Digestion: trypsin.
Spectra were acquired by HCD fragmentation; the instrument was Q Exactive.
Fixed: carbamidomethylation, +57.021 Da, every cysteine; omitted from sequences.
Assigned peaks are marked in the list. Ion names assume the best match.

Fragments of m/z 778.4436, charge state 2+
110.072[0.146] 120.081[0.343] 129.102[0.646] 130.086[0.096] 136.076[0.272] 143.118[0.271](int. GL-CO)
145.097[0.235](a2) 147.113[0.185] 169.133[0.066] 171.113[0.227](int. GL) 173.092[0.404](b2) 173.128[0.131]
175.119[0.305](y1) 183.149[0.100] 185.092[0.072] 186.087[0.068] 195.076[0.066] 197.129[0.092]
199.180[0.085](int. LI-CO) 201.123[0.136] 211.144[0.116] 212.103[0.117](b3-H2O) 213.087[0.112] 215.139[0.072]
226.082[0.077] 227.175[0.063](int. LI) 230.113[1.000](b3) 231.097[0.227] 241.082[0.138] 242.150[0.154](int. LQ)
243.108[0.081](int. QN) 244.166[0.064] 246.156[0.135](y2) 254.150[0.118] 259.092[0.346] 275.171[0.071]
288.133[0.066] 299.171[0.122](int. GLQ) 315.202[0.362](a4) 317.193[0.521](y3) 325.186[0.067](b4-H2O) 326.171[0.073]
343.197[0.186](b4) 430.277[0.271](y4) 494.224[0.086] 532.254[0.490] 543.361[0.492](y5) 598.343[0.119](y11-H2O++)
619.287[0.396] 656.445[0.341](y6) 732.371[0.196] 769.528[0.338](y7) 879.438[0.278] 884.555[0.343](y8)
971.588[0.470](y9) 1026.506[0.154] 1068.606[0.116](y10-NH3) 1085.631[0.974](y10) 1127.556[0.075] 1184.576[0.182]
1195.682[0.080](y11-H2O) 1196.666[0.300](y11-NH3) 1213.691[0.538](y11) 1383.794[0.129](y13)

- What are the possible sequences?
  1) TAGLQNSDLILIAAR: 99%

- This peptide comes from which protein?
  Replicative DNA helicase (Cthe_2256, A3DHM9, Acetivibrio thermocellus), residues 197 to 211.